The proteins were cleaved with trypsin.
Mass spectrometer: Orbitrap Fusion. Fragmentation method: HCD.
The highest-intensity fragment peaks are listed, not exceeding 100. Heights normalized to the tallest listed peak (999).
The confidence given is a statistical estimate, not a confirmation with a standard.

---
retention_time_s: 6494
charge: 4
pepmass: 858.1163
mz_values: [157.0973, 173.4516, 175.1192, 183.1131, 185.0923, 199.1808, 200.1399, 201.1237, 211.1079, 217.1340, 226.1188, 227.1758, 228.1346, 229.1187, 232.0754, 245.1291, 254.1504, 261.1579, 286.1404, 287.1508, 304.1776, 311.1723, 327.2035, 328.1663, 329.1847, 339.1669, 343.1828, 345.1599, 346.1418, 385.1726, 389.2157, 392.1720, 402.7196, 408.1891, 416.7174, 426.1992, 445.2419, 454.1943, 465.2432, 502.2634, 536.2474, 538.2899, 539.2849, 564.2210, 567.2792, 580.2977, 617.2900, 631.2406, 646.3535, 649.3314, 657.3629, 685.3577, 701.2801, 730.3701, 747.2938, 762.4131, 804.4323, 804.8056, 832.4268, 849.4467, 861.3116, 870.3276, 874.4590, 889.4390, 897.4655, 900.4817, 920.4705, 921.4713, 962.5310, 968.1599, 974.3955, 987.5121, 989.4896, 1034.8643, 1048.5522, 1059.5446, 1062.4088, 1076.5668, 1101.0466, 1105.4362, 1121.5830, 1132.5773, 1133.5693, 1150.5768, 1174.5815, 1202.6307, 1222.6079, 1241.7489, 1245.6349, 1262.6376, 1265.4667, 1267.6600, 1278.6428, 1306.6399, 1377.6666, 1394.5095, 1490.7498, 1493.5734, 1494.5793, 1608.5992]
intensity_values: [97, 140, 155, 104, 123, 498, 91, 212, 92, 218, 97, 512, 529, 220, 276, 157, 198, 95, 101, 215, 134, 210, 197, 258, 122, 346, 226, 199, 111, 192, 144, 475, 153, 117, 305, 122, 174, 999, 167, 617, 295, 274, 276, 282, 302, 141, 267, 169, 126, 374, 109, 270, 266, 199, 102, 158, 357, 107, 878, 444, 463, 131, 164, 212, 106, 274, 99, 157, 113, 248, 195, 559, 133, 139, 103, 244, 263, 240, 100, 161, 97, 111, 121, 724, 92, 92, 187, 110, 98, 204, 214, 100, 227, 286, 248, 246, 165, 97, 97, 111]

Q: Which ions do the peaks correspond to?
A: 175.12 [y1], 287.15 [b2-NH3], 304.18 [b2], 343.18 [b5^2], 346.14 [int MDV], 385.17 [int EPSA], 392.17 [y3], 416.72 [b6^2], 465.24 [b7^2], 538.29 [b4], 564.22 [y5], 580.30 [b9-H2O^2], 631.24 [int PSAEMD], 657.36 [a5], 685.36 [b5], 701.28 [y6], 747.29 [y12^2], 804.43 [a6], 804.81 [y13^2], 832.43 [b6], 861.31 [y7], 870.33 [y14^2], 974.40 [y8], 1062.41 [y18^2], 1105.44 [y9], 1265.47 [y10], 1278.64 [a10], 1306.64 [b10], 1394.51 [y11], 1493.57 [y12], 1494.58 [y12+i], 1608.60 [y13]

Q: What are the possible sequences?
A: FRPHFFPFTEPSAEMDVEC(cam)MIC(cam)HGDGC(cam)R
ID confidence: very strong, 99%
Not ruled out: nothing close
Another precursor seems to contribute: AC(cam)LFYGLGADGTVGANK, charge 2, m/z 857.42; its peaks: 232.08 [b2], 261.16 [y2], 345.16 [b3], 389.22 [y4], 646.35 [y7], 889.44 [y10], 1059.54 [y12], 1222.61 [y13]